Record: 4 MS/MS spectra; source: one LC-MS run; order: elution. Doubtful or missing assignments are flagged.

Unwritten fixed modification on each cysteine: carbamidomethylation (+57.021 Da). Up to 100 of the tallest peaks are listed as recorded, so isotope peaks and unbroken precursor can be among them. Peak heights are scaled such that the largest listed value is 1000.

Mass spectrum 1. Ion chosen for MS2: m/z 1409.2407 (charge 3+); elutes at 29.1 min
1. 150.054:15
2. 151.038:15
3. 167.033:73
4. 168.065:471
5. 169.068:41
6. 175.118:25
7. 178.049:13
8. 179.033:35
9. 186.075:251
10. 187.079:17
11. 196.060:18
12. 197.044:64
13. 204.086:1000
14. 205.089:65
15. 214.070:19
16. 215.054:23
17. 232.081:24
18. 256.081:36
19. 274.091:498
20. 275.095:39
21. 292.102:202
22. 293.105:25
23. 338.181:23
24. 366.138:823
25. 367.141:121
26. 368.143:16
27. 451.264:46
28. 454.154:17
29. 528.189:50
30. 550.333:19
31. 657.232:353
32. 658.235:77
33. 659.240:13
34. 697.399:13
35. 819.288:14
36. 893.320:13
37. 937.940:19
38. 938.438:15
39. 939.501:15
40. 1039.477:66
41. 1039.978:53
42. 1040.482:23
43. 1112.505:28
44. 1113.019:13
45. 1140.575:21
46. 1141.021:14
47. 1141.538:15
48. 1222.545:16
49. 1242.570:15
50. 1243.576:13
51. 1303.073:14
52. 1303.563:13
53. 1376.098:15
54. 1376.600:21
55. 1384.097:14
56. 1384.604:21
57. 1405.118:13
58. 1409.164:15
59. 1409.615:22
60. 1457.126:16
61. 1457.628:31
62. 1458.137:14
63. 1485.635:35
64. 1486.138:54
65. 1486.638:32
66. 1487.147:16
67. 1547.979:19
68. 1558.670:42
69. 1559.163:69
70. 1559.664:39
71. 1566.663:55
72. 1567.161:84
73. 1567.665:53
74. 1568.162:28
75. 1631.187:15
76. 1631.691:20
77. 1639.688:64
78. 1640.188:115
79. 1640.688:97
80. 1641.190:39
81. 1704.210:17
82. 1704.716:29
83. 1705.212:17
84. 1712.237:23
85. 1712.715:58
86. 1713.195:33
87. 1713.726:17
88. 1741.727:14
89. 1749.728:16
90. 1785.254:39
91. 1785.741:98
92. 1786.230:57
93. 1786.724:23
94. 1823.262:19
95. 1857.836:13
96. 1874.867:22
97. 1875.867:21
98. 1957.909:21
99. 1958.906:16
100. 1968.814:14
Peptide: YNSQN(+2350.83)QSNNQFVLYR, probability 90%
Molecular formula: C171H265N31O92
Theoretical neutral mass: 4224.7011 Da
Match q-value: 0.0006
Order taken from the database: Y1-Q6, S7-N8, N9-Q10
Labelled peaks: 168.065 [ox HexNAc-2H2O], 169.068 [ox HexNAc-2H2O iso1], 175.118 [y1], 186.075 [ox HexNAc-H2O], 187.079 [ox HexNAc-H2O iso1], 204.086 [ox HexNAc], 205.089 [ox HexNAc iso1], 274.091 [ox NeuAc-H2O], 275.095 [ox NeuAc-H2O iso1], 292.102 [ox NeuAc], 293.105 [ox NeuAc iso1], 338.181 [y2], 366.138 [ox HexHexNAc], 367.141 [ox HexHexNAc iso1], 368.143 [ox HexHexNAc iso2], 451.264 [y3], 528.189 [ox Hex2HexNAc], 550.333 [y4], 657.232 [ox HexHexNAcNeuAc], 658.235 [ox HexHexNAcNeuAc iso1], 659.240 [ox HexHexNAcNeuAc iso2], 697.399 [y5], 937.940 [Y0^2], 938.438 [Y0^2 iso1], 939.501 [y7], 1039.477 [Y1^2], 1039.978 [Y1^2 iso1], 1040.482 [Y1^2 iso2], 1112.505 [Y1+Fuc^2], 1140.575 [y9], 1141.021 [Y2^2], 1303.073 [Y4^2], 1303.563 [Y4^2 iso1], 1384.097 [Y5^2], 1384.604 [Y5^2 iso1], 1874.867 [Y0], 1875.867 [Y0 iso1]

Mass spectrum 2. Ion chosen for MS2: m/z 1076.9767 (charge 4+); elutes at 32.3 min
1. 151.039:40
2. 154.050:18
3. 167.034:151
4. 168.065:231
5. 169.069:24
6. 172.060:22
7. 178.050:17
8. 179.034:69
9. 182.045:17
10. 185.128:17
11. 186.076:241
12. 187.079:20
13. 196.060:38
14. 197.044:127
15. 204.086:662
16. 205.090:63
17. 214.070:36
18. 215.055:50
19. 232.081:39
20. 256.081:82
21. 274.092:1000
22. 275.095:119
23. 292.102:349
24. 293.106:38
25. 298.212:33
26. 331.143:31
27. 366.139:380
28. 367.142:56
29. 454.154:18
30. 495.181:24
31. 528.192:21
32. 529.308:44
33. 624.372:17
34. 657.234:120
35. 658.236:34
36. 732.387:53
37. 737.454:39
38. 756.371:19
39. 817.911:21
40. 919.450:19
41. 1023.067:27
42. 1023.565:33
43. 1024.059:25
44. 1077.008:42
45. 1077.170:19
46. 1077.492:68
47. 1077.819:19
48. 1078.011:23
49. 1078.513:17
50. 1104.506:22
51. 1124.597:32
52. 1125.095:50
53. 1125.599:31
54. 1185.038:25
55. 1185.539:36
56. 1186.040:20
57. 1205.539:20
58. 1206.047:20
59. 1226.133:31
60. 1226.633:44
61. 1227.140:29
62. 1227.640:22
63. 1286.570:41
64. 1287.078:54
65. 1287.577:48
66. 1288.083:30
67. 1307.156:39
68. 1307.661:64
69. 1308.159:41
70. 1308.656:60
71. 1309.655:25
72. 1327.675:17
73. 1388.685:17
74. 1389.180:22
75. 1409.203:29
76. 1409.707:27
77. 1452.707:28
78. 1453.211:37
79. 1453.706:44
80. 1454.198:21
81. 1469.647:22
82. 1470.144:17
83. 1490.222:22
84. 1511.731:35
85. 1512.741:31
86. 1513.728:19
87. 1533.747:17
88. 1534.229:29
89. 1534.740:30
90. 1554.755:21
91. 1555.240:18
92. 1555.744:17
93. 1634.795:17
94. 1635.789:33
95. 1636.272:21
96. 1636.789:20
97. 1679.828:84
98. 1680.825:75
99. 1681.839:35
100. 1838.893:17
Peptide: unknown

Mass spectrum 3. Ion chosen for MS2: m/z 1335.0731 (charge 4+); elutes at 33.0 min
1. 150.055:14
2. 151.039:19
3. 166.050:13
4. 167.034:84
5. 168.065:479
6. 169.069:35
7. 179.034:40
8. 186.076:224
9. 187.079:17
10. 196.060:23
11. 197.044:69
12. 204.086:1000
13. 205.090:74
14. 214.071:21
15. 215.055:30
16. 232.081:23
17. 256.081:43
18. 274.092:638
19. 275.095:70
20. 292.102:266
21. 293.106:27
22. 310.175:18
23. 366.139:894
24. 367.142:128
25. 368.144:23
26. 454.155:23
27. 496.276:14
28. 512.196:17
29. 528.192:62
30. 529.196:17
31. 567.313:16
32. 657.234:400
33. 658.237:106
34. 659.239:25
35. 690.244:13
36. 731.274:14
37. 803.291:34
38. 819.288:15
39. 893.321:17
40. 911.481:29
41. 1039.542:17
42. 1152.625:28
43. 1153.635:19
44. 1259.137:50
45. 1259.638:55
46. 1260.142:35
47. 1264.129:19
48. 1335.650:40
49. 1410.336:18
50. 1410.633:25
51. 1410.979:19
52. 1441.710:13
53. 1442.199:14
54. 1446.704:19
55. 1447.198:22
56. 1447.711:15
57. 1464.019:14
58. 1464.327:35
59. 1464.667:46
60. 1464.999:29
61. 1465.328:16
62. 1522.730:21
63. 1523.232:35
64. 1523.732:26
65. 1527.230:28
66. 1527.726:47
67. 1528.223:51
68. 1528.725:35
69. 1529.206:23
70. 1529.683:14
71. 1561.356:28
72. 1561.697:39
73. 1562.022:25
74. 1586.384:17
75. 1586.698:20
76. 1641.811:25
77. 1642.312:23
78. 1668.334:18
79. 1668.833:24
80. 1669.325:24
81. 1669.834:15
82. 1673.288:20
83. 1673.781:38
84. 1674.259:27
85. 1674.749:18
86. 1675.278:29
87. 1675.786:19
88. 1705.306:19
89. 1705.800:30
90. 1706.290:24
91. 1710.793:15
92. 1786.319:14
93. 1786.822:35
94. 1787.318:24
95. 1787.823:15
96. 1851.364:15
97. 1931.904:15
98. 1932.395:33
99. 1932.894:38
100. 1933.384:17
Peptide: VTQVYAENGTVLQGSTVASVYK, glycosylated (about 3023 Da of glycan, composition uncertain), probability 90%
Labelled peaks: 168.065 [ox HexNAc-2H2O], 169.069 [ox HexNAc-2H2O iso1], 186.076 [ox HexNAc-H2O], 187.079 [ox HexNAc-H2O iso1], 204.086 [ox HexNAc], 205.090 [ox HexNAc iso1], 274.092 [ox NeuAc-H2O], 275.095 [ox NeuAc-H2O iso1], 292.102 [ox NeuAc], 293.106 [ox NeuAc iso1], 310.175 [y2], 366.139 [ox HexHexNAc], 367.142 [ox HexHexNAc iso1], 368.144 [ox HexHexNAc iso2], 496.276 [y4], 528.192 [ox Hex2HexNAc], 529.196 [ox Hex2HexNAc iso1], 567.313 [y5], 657.234 [ox HexHexNAcNeuAc], 658.237 [ox HexHexNAcNeuAc iso1], 659.239 [ox HexHexNAcNeuAc iso2], 911.481 [y9], 1039.542 [y10], 1152.625 [y11], 1153.635 [y11 iso1], 1259.137 [Y1^2], 1259.638 [Y1^2 iso1], 1260.142 [Y1^2 iso2], 1441.710 [Y3^2], 1522.730 [Y4^2], 1523.232 [Y4^2 iso1], 1523.732 [Y4^2 iso2]

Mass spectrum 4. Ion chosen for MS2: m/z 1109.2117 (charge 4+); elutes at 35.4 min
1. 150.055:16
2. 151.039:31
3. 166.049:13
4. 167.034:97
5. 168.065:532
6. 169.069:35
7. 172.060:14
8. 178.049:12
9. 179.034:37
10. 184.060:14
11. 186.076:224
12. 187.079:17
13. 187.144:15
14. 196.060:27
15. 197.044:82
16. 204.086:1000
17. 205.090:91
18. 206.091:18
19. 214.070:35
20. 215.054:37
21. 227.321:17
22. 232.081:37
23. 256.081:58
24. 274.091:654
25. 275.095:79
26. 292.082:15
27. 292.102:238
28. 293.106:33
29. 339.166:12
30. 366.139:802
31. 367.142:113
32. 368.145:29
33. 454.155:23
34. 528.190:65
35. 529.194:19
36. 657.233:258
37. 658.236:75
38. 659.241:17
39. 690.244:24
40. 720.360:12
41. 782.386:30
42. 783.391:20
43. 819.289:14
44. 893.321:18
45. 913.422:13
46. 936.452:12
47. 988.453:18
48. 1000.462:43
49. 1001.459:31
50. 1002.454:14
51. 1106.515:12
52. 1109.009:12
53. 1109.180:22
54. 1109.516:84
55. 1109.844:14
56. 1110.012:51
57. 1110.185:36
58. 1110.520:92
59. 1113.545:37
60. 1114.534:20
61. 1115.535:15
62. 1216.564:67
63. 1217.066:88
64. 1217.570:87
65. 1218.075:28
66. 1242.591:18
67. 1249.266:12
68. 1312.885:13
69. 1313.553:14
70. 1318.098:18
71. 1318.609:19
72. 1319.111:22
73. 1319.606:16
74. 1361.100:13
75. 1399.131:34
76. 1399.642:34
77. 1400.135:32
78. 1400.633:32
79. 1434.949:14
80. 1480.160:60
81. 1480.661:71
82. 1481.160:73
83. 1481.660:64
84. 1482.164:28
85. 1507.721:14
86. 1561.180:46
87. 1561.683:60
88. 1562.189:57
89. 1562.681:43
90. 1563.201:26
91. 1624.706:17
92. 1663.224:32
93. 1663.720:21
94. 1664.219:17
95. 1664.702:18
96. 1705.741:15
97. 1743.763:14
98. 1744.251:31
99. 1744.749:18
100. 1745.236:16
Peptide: TLN(+2204.77)QSSDELQLSMGNAM(+15.99)FVK, probability 90%
Molecular formula: C177H289N31O95S2
Theoretical neutral mass: 4432.8178 Da
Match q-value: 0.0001
Order taken from the database: T1-L9, G14-K20
Labelled peaks: 168.065 [ox HexNAc-2H2O], 169.069 [ox HexNAc-2H2O iso1], 186.076 [ox HexNAc-H2O], 187.079 [ox HexNAc-H2O iso1], 187.144 [a2], 204.086 [ox HexNAc], 205.090 [ox HexNAc iso1], 206.091 [ox HexNAc iso2], 274.091 [ox NeuAc-H2O], 275.095 [ox NeuAc-H2O iso1], 292.102 [ox NeuAc], 293.106 [ox NeuAc iso1], 366.139 [ox HexHexNAc], 367.142 [ox HexHexNAc iso1], 368.145 [ox HexHexNAc iso2], 528.190 [ox Hex2HexNAc], 529.194 [ox Hex2HexNAc iso1], 657.233 [ox HexHexNAcNeuAc], 658.236 [ox HexHexNAcNeuAc iso1], 659.241 [ox HexHexNAcNeuAc iso2], 782.386 [y7], 783.391 [y7 iso1], 913.422 [y8], 988.453 [b9], 1000.462 [y9], 1001.459 [y9 iso1], 1002.454 [y9 iso2], 1113.545 [y10], 1216.564 [Y1^2], 1217.066 [Y1^2 iso1], 1217.570 [Y1^2 iso2], 1218.075 [Y1^2 iso3], 1318.098 [Y2^2], 1318.609 [Y2^2 iso1], 1319.111 [Y2^2 iso2], 1319.606 [Y2^2 iso3], 1399.131 [Y3^2], 1399.642 [Y3^2 iso1], 1400.135 [Y3^2 iso2], 1400.633 [Y3^2 iso3], 1480.160 [Y4^2], 1480.661 [Y4^2 iso1], 1481.160 [Y4^2 iso2], 1481.660 [Y4^2 iso3], 1561.180 [Y5^2], 1561.683 [Y5^2 iso1], 1562.189 [Y5^2 iso2], 1562.681 [Y5^2 iso3]

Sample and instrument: The sample: material: plasma. Digested with trypsin. Fragmentation technique: HCD.